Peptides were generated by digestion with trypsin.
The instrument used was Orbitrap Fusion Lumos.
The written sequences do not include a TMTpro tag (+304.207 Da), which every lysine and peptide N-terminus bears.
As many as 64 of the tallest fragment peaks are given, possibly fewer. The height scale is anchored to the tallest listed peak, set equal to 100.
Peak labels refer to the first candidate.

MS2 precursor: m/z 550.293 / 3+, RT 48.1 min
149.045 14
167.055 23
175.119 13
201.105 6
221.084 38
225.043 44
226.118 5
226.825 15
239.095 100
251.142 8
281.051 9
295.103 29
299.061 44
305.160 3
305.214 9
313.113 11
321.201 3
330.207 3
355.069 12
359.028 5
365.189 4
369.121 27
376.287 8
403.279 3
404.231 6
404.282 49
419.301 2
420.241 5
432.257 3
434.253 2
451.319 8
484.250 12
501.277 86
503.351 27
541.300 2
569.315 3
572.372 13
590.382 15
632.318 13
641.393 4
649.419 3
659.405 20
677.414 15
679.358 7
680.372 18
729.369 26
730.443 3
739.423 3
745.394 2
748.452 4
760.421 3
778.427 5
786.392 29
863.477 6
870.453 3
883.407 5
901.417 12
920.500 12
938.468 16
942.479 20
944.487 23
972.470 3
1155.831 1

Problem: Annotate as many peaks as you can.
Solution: 175.119 is y1 +R, 501.277 is y4 +PQT, 251.142 is y4++, 632.318 is y5 +M, 729.369 is y6 +P, 365.189 is y6++, 786.392 is y7 +G, 901.417 is y8 +D, 404.282 is b1 +V, 503.351 is b2 +V, 590.382 is b3 +S, 677.414 is b4 +S, 748.452 is b5 +A, 863.477 is b6 +D, 920.500 is b7 +G, 484.250 is y4-NH3, 883.407 is y8-H2O, 572.372 is b3-H2O, 659.405 is b4-H2O, 730.443 is b5-H2O, 376.287 is a1, 649.419 is a4, 226.118 is int(PQ), 305.214 is tag ion

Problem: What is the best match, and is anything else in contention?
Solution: VVSSADGPMPQTR (confidence 99%)

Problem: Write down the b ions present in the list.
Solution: b1, b2, b3, b4, b5, b6 and b7.

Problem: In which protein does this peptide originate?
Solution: Elongation factor Tu (tuf, Q6MJ00), residues 105 to 117.